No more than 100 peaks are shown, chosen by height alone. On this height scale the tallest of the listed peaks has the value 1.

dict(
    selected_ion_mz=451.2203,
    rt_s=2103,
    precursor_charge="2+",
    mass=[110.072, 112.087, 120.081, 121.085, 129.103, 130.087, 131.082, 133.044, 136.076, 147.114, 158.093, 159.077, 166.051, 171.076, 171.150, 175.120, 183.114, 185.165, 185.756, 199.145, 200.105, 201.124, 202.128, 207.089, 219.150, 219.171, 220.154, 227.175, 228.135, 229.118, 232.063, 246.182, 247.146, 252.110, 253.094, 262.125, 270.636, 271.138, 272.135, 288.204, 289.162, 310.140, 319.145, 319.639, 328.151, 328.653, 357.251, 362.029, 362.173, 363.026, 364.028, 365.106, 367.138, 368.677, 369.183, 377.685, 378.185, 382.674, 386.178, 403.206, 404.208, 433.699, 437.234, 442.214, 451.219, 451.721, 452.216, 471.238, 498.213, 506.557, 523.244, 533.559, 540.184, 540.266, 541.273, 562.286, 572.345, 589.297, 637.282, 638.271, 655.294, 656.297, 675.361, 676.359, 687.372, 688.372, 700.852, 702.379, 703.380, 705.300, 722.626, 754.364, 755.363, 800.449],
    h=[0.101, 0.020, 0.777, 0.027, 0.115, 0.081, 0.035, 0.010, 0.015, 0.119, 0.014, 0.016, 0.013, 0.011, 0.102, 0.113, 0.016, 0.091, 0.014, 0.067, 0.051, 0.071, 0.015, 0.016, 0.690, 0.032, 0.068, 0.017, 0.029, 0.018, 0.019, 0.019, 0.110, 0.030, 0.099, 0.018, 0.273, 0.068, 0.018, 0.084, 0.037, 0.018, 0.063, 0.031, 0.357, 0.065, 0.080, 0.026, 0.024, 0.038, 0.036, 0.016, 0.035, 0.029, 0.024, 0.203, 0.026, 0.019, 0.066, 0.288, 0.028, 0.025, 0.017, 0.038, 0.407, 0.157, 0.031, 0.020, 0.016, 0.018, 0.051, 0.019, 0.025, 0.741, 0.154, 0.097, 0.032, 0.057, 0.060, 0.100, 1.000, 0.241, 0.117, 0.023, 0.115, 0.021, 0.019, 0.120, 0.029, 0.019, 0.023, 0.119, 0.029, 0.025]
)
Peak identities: 175.120 y1 +R, 289.162 y2 +N, 403.206 y3 +N, 540.266 y4 +H, 270.636 y4²⁺, 655.294 y5 +D, 328.151 y5²⁺, 754.364 y6 +V, 377.685 y6²⁺, 247.146 b2 +FV, 362.173 b3 +D, 158.093 y1-NH3, 272.135 y2-NH3, 386.178 y3-NH3, 523.244 y4-NH3, 262.125 y4-NH3²⁺, 637.282 y5-H2O, 638.271 y5-NH3, 319.145 y5-H2O²⁺, 319.639 y5-NH3²⁺, 368.677 y6-H2O²⁺, 219.150 a2, 442.214 precursor-H2O²⁺, 451.219 precursor²⁺, 252.110 internal HN, 253.094 internal DH, 367.138 internal DHN, 110.072 Imm-H, 112.087 Imm-R-NH3, 120.081 Imm-F, 121.085 Imm-F M+1, 220.154 a2 M+1, 271.138 y4²⁺ M+1, 328.653 y5²⁺ M+1, 378.185 y6²⁺ M+1, 404.208 y3 M+1, 451.721 precursor²⁺ M+1, 541.273 y4 M+1, 656.297 y5 M+1, 755.363 y6 M+1
Ranked matches:
* FVDHNNR - almost certain
Theoretical neutral mass: 900.4202 Da; Mass error: +6.5 ppm; Matched intensity: 75%; Backbone bonds with an ion: 6 of 6; Neutral mass: 900.426 Da

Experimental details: Organism of origin: Homo sapiens. Fragmentation | HCD.